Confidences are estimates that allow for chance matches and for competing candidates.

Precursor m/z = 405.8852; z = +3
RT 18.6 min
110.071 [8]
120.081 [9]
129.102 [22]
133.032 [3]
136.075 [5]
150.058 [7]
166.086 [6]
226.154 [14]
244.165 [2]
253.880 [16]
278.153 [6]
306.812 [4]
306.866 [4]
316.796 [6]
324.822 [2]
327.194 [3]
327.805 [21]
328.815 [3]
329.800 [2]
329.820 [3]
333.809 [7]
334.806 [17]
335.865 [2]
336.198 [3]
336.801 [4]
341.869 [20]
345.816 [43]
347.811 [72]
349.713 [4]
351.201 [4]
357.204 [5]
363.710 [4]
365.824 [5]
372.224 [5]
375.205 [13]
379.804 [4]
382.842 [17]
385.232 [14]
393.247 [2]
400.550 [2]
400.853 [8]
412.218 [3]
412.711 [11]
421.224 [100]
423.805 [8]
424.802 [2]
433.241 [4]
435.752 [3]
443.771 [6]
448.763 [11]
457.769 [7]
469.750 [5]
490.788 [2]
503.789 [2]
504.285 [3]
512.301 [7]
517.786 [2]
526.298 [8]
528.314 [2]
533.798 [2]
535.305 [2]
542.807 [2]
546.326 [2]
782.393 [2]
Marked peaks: 421.224 [b6++]; 375.205 [y3+]; 412.711 [b6-NH3++]; 110.071 [imm(H)]; 150.058 [y1+]; 278.153 [y2+]; 469.750 [b7++]; 136.075 [imm(Y)]; 433.241 [b3-NH3+]; 363.710 [b5++]; 412.218 [b6-H2O++]; 533.798 [b8++]; 546.326 [b4-NH3+]
Rank 1: RRHLYDPKM
Confidence in the match: very strong
PTMs: none
Error: -0.4 ppm
Intensity explained: 29%
Bonds covered: 4 of 8
Protein match: Calponin-3 (CNN3, Q15417)
Protein positions: 185-193
Stretches of unproven order: R1-Y5

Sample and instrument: Sample: Homo sapiens. Sample details: material: tumor tissue; clinical group: clear cell renal cell carcinoma; extract: HLA class I peptides (W6/32 immunoprecipitation). The analysis was done without digesting the sample with a protease. Fragmentation: HCD; instrument: LTQ Orbitrap.